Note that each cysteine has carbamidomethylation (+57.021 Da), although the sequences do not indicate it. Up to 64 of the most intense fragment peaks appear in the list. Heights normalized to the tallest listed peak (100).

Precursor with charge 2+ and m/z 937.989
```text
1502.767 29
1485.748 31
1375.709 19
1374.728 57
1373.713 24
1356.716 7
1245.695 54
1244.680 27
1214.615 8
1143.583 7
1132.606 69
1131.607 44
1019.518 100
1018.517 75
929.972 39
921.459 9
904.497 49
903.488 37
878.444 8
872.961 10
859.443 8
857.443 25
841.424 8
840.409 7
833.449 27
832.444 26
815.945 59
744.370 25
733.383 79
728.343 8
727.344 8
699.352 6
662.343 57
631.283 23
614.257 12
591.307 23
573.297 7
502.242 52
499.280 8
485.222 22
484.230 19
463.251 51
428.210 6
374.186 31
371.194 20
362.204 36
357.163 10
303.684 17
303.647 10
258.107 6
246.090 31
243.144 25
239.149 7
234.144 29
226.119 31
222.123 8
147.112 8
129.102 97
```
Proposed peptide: MNKQELIDAVAAQTGASK
P(correct): 99%
Chemical formula: C78H135N23O28S
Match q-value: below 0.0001
From protein: Bacterial DNA-binding family protein (hupB, A0A081V8L5)
Neutral mass: 1873.963 Da
Peak identities: y1-H2O at 129.102 | y8 at 733.383 | y11 at 1018.517 | y7 at 662.343 | b4 at 502.242 | y5 at 463.251 | y12 at 1131.607 | y10 at 903.488 | y4 at 362.204 | b3 at 374.186 | b2 at 246.090 | y2 at 234.144 | y13 at 1244.680 | y9 13C at 833.449 | y9 at 832.444 | b6 at 744.370 | int(NK) at 243.144 | b7 at 857.443 | y14 at 1373.713 | b5 at 631.283 | y6 at 591.307 | b4-NH3 at 485.222 | int(QEL) at 371.194 | b4-H2O at 484.230 | b5-NH3 at 614.257 | b3-NH3 at 357.163 | y1 at 147.112 | b6-NH3 at 727.344 | y6-H2O at 573.297 | int(QE) at 258.107

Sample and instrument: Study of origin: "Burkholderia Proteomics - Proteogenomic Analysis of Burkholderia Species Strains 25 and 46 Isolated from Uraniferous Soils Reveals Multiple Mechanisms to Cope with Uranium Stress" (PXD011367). The sample derives from Burkholderia sp. H5.7(2011). Conditions of this sample: strain: SRS-46; genome: SAMN08567954; material: cells; treatment: untreated (no uranium); dose: 0 µM uranium; time: 1 day; medium: 4 M medium with 0.04% yeast extract. The protease here was trypsin. MS/MS acquired on Q Exactive.